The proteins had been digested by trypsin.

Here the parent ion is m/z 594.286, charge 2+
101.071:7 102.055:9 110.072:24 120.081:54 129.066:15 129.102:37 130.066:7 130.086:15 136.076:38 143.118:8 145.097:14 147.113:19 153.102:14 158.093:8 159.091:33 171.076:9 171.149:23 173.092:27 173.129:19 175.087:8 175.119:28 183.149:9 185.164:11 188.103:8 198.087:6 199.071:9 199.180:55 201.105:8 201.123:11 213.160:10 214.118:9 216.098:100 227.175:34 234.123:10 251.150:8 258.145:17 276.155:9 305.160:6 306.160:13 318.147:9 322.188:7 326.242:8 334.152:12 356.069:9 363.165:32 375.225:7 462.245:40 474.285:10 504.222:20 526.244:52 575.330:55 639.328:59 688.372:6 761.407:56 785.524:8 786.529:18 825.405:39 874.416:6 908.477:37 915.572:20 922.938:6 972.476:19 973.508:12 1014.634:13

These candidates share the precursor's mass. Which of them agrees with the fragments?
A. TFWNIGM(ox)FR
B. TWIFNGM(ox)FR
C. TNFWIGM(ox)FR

Candidate C: TNFWIGM(ox)FR.

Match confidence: 99%
Fragment assignments: imm(F) at 120.08, y1-NH3 at 158.09, imm(W) at 159.09, y1 at 175.12, a2 at 188.10, b2-H2O at 198.09, b2-NH3 at 199.07, b2 at 216.10, y2-NH3 at 305.16, internal IGM(ox) at 318.15, y2 at 322.19, b3 at 363.17, y4-CH4SO at 462.25, y4 at 526.24, y5-CH4SO at 575.33, y5 at 639.33, y6-CH4SO at 761.41, y6 at 825.41, y7-CH4SO at 908.48, y7 at 972.48